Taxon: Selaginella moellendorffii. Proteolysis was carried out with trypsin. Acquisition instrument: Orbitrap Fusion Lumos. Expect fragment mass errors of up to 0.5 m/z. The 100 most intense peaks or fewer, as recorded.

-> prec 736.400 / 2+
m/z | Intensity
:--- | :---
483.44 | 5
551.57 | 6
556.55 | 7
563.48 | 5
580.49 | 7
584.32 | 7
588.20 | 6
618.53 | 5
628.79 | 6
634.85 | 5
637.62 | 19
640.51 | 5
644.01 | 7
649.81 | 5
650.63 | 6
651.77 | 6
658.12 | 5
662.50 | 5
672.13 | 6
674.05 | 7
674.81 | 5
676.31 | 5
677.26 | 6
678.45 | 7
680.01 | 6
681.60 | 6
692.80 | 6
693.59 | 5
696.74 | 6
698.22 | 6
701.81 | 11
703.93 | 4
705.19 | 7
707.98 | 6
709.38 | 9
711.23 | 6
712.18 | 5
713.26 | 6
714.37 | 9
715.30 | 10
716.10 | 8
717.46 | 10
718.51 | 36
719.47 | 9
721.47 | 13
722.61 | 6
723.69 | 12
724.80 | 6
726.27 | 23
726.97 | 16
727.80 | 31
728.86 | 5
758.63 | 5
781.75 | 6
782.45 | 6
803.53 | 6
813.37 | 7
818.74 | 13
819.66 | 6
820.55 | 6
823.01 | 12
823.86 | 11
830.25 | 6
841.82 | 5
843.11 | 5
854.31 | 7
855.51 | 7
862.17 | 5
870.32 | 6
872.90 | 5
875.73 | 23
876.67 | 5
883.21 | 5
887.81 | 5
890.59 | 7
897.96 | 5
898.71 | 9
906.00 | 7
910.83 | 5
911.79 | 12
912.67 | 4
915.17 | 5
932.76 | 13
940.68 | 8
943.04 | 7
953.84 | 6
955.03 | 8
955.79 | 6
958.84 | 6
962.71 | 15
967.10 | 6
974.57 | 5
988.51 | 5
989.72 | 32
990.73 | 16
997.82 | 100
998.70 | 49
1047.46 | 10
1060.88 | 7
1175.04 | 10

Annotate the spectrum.
- 875.73: y7
- 932.76: y8
- 989.72: y9
- 1175.04: y11
- 637.62: y12(2+)
- 483.44: b5
- 841.82: b9
- 940.68: b10
- 580.49: b7-NH3
- 727.80: parent-H2O(2+)
- 876.67: y7 isotope
- 990.73: y9 isotope

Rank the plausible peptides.
VVVNAGGPFVDELR - 0.98

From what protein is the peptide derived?
Glycerol-3-phosphate dehydrogenase (SELMODRAFT_183439, D8SWW4), residues 288 to 301; the same sequence is also encoded elsewhere (other genes: 2).